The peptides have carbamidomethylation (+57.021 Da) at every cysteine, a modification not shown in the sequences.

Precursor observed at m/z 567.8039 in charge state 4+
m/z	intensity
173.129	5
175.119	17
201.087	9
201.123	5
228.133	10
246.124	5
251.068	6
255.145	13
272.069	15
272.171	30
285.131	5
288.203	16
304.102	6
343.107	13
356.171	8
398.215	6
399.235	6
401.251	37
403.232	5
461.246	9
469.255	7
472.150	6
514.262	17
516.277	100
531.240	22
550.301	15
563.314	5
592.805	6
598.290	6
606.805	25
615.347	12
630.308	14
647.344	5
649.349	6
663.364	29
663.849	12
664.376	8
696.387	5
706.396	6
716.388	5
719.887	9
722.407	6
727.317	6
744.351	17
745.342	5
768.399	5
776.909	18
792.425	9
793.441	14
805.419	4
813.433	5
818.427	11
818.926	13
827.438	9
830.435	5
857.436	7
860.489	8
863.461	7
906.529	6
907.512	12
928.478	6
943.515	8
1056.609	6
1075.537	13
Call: none found
Observed mass: 2267.186 Da

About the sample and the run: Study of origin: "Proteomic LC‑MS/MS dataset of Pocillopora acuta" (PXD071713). The sample was obtained from Pocillopora acuta. Sample conditions: material: whole larvae (pool of 10); time: stage 4 settler. Digestion enzyme: trypsin. Fragmentation was carried out by HCD, with Q Exactive HF as the instrument.